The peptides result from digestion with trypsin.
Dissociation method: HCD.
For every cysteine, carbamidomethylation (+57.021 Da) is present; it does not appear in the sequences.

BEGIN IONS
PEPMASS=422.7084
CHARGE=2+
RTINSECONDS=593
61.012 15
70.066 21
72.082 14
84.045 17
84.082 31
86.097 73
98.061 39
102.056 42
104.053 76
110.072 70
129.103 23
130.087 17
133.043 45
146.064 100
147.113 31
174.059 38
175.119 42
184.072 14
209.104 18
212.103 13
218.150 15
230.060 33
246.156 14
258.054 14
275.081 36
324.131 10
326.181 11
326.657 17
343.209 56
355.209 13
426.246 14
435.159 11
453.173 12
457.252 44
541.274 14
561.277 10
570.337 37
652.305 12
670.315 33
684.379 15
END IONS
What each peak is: 86.097 (immonium L/I); 343.209 (y(3)); 133.043 (a(1)); 457.252 (y(4)); 175.119 (y(1)); 570.337 (y(5)); 275.081 (b(2)); 70.066 (immonium P); 684.379 (y(6)); 258.054 (b(2)-17); 246.156 (y(2)); 326.181 (y(3)-17)
Best hit: CNINPAR [0.99]
PTMs: only the fixed ones | Elemental formula: C33H57N13O11S | Matched intensity: 35% | Cleavages seen: 6 of 6 | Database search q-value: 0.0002 | Stretches of unproven order: none